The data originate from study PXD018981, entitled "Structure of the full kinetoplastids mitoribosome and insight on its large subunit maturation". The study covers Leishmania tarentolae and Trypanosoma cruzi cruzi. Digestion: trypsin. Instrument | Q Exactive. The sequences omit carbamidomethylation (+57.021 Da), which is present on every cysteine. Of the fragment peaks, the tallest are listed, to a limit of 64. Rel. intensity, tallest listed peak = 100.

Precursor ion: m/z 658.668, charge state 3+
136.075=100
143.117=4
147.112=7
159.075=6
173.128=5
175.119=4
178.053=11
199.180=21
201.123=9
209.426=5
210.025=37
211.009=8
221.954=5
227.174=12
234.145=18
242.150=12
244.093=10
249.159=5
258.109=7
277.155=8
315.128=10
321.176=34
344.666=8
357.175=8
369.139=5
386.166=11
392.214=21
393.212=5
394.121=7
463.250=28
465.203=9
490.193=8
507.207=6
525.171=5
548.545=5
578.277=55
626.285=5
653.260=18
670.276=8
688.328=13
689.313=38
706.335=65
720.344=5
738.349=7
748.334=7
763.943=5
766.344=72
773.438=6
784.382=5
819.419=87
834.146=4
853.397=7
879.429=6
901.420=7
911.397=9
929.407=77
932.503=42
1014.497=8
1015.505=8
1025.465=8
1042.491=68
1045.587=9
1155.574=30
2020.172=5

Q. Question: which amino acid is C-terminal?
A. That is lysine (K).

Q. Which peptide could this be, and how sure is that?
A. KMDDYLYLIIQDAASSK
Confidence in the match: high, 99%

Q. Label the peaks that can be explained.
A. Imm-Y 136.075, y8 819.419, b7 929.407, b6 766.344, b8 1042.491, y7 706.335, y6 578.277, y9 932.503, y7-NH3 689.313, y3 321.176, b9 1155.574, y5 463.250, y4 392.214, int LI-CO 199.180, y2 234.145, b5 653.260, y7-H2O 688.328, int LI 227.174, int IQ 242.150, int QDAA 386.166, int QD 244.093, int QDA 315.128, y10 1045.587, b7 2+ 465.203, b7-H2O 911.397, b8-NH3 1025.465, a8 isotope 1015.505, y7-H2O 2+ 344.666, int IQD 357.175, a8 1014.497, int YL 277.155, b4 490.193, int DDY 394.121, b6-H2O 748.334, y1 147.112, int DAA 258.109, a6 738.349, int AS 159.075, int DDYL 507.207, int YL-CO 249.159

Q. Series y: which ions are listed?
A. y1, y2, y3, y4, y5, y6, y7, y8, y9 and y10.